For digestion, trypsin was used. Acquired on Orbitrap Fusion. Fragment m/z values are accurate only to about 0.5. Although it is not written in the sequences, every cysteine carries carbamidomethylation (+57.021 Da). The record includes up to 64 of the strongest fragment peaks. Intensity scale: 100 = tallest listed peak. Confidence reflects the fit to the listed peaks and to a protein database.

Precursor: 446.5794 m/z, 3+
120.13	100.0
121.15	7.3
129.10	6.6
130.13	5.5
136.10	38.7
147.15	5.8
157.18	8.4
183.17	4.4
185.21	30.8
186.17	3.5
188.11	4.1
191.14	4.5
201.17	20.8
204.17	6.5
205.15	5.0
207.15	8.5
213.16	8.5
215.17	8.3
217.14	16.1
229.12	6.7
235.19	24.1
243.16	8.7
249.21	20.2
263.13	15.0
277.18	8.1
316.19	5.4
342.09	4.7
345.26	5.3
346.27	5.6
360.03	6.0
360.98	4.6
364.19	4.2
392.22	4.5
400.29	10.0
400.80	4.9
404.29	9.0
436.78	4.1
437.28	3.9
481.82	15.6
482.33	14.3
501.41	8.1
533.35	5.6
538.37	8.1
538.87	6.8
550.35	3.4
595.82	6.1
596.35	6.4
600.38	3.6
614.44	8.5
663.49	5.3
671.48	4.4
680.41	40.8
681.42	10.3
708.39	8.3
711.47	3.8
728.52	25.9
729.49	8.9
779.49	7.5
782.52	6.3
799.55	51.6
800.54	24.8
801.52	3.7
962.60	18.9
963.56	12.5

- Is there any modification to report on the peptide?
  Negative.

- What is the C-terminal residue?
  That is lysine (K).

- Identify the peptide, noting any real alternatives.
  1. FDLYANIRPTK (confidence 0.99)

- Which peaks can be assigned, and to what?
  120.13 -> immonium F; 136.10 -> immonium Y; 147.15 -> y(1); 235.19 -> a(2); 263.13 -> b(2); 345.26 -> y(3); 400.29 -> y(7)++; 481.82 -> y(8)++; 501.41 -> y(4); 538.37 -> y(9)++; 614.44 -> y(5); 711.47 -> y(6)-NH3; 728.52 -> y(6); 729.49 -> y(6) M+1; 782.52 -> y(7)-NH3; 799.55 -> y(7); 800.54 -> y(7) M+1; 962.60 -> y(8); 963.56 -> y(8) M+1

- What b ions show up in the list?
  b2.

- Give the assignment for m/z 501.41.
  m/z 501.41 is assigned as y(4), that is, the last 4 residues (RPTK), charge 1+.

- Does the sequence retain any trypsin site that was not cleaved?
  No missed sites.